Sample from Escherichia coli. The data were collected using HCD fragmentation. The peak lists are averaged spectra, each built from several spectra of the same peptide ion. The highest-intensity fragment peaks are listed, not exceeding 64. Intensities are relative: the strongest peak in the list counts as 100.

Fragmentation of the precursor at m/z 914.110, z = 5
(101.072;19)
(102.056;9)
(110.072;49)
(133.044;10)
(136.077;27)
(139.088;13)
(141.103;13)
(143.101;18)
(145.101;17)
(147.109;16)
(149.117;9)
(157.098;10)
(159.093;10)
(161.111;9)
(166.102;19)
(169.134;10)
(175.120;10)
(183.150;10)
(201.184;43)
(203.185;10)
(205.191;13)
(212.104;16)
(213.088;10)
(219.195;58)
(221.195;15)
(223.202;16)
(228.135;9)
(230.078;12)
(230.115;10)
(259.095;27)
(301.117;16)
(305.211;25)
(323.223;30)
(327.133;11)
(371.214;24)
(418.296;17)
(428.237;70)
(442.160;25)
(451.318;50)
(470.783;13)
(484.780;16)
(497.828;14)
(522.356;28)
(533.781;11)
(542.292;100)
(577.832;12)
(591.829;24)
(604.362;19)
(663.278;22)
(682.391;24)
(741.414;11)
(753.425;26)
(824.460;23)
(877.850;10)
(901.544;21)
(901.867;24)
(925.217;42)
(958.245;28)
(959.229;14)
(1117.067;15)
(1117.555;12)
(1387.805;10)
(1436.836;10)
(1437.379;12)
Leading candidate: [+304.2054]-GSLK[+304.2054]PLTEIIFK[+304.2054]DEFAAVIPDNDSTQAAC[+57.0215]AK[+304.2054]
Chance of being right: 90%
Elemental formula: C176[13C]28H333N49[15N]4O61S; Matched intensity: 30%; Bond coverage: 10 of 30; Residues the ladder does not order: G1-K4, P5-F15, I19-Q26
Peak annotations:
(101.072;19) "Imm-Q"
(102.056;9) "Imm-E"
(110.072;49) "none"
(133.044;10) "Imm-C(cam)"
(136.077;27) "none"
(139.088;13) "none"
(141.103;13) "none"
(143.101;18) "none"
(145.101;17) "none"
(147.109;16) "none"
(149.117;9) "none"
(157.098;10) "none"
(159.093;10) "none"
(161.111;9) "none"
(166.102;19) "none"
(169.134;10) "none"
(175.120;10) "none"
(183.150;10) "none"
(201.184;43) "none"
(203.185;10) "none"
(205.191;13) "none"
(212.104;16) "none"
(213.088;10) "none"
(219.195;58) "none"
(221.195;15) "none"
(223.202;16) "none"
(228.135;9) "none"
(230.078;12) "none"
(230.115;10) "none"
(259.095;27) "none"
(301.117;16) "none"
(305.211;25) "whole tag"
(323.223;30) "none"
(327.133;11) "internal PDN"
(371.214;24) "none"
(418.296;17) "none"
(428.237;70) "none"
(442.160;25) "internal PDND"
(451.318;50) "y1+"
(470.783;13) "none"
(484.780;16) "none"
(497.828;14) "b4++"
(522.356;28) "y2+"
(533.781;11) "none"
(542.292;100) "none"
(577.832;12) "none"
(591.829;24) "none"
(604.362;19) "none"
(663.278;22) "none"
(682.391;24) "y3+"
(741.414;11) "none"
(753.425;26) "y4+"
(824.460;23) "y5+"
(877.850;10) "b15+++"
(901.544;21) "b16+++"
(901.867;24) "b16+++ M+1"
(925.217;42) "b17+++"
(958.245;28) "b18+++"
(959.229;14) "none"
(1117.067;15) "none"
(1117.555;12) "none"
(1387.805;10) "none"
(1436.836;10) "b18++"
(1437.379;12) "none"